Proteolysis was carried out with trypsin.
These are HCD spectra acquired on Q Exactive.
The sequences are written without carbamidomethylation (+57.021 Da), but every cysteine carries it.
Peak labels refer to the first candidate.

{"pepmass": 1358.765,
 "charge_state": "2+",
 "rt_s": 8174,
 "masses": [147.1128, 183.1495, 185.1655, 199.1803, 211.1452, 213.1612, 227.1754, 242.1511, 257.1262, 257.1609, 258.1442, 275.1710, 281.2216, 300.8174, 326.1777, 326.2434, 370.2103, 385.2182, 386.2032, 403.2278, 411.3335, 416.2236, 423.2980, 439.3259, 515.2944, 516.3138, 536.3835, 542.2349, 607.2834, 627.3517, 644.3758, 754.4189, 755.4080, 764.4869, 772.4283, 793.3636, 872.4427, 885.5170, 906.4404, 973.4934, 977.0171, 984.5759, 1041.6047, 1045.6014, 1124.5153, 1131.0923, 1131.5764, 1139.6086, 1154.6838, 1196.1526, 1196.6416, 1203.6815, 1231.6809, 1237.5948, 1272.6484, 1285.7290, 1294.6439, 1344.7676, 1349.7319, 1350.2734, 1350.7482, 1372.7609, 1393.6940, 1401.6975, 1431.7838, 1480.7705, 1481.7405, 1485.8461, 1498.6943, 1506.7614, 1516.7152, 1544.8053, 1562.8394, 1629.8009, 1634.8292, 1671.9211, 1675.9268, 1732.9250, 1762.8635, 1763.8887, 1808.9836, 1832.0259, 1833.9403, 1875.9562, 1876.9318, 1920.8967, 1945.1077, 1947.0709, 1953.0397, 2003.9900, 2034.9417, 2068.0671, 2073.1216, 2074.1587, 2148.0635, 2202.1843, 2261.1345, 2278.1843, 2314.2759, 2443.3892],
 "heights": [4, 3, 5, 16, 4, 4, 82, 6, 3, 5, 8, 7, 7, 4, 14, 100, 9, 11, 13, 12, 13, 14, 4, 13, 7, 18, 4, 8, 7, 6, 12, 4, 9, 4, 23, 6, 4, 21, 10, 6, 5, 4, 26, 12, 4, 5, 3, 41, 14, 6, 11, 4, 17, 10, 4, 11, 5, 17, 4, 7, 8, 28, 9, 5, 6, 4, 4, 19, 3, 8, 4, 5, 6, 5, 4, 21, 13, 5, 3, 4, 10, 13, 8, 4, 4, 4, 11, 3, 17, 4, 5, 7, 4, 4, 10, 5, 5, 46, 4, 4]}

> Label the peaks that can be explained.
147.1128 is y1; 183.1495 is int IP-CO; 185.1655 is int LV-CO; 199.1803 is a2; 211.1452 is int IP; 213.1612 is int LV; 227.1754 is b2; 242.1511 is int IQ; 257.1262 is int QQ; 257.1609 is y2-H2O; 258.1442 is y2-NH3; 275.1710 is y2; 326.2434 is b3; 370.2103 is int IQQ; 385.2182 is y3-H2O; 386.2032 is y3-NH3; 403.2278 is y3; 411.3335 is a4; 423.2980 is int LVIP; 439.3259 is b4; 516.3138 is y4; 536.3835 is b5; 607.2834 is int PIDGSH; 627.3517 is y5-NH3; 644.3758 is y5; 755.4080 is y6-NH3; 764.4869 is b7; 772.4283 is y6; 885.5170 is y7; 977.0171 is y17++; 984.5759 is y8; 1041.6047 is y9; 1045.6014 is b10; 1131.0923 is y20-NH3++; 1139.6086 is y20++; 1154.6838 is y10; 1196.1526 is y21++; 1203.6815 is a11; 1231.6809 is b11; 1285.7290 is y11; 1344.7676 is b12; 1372.7609 is y12; 1431.7838 is b13; 1485.8461 is y13; 1544.8053 is b14-H2O; 1562.8394 is b14; 1671.9211 is y14; 1675.9268 is b15; 1732.9250 is b16; 1808.9836 is y15; 1832.0259 is b17; 1945.1077 is b18; 1953.0397 is y17; 2068.0671 is y18; 2278.1843 is y20; 2314.2759 is b21

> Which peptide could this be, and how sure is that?
LLVIPIDGSHWLSMLGVIQQLQQK, probability 0.99

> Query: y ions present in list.
y1, y2, y3, y4, y5, y6, y7, y8, y9, y10, y11, y12, y13, y14, y15, y17, y18, y20 and y21.